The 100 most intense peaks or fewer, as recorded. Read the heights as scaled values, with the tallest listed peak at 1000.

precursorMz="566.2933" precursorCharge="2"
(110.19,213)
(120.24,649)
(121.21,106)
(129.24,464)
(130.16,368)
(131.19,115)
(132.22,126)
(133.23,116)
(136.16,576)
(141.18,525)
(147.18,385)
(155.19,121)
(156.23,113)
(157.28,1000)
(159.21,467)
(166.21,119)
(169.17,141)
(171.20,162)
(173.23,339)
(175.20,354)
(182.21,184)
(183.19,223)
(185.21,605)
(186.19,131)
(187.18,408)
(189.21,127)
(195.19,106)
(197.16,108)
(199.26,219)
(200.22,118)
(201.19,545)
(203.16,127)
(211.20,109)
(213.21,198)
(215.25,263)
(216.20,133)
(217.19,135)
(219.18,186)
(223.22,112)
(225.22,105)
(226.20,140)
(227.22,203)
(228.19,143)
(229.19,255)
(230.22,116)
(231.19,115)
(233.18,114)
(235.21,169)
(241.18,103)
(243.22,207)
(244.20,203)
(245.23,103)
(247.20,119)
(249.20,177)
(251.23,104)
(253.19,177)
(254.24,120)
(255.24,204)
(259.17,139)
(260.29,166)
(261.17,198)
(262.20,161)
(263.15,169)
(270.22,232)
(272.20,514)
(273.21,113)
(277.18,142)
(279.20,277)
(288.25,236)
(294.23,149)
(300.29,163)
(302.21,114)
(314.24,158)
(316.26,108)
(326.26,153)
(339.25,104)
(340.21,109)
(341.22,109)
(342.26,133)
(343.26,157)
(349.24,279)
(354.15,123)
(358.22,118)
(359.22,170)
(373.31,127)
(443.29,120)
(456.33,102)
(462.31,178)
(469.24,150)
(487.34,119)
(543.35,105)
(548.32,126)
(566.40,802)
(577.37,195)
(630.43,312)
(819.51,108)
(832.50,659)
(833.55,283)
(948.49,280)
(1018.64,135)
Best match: IWSDSSIAPR (90%)
PTMs: none; Theoretical neutral mass: 1130.5720 Da; Error: +0.0 ppm; Backbone bonds with an ion: 7 of 9; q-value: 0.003; Protein: Nuclear pore complex protein Nup153 (727447, A0A7M7LIJ4); Protein positions: 556-565; Measured neutral mass: 1130.572 Da; Termini: one end was not made by the enzyme; Order taken from the database: S3-D4, A8-P9
Peak annotations: y1-H2O (157.28), imm. W (159.21), y1 (175.20), y2 or a2 (272.20), b2 (300.29), y3 (343.26), a3 (359.22), y4 (456.33), y5 (543.35), y6 (630.43), y8 (832.50), y8 13C (833.55), y9 (1018.64)

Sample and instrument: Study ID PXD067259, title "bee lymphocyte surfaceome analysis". Sample origin: Apis mellifera. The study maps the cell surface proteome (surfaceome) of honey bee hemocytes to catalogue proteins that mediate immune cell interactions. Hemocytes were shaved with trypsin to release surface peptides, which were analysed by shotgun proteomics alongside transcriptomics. Recorded for this sample: material: hemocytes; extract: cell-surface tryptic shaving peptides. Digest: trypsin. MS instrument: Orbitrap Exploris 240 | fragmentation: HCD. The fragment scans are low resolution (about ±0.5 m/z).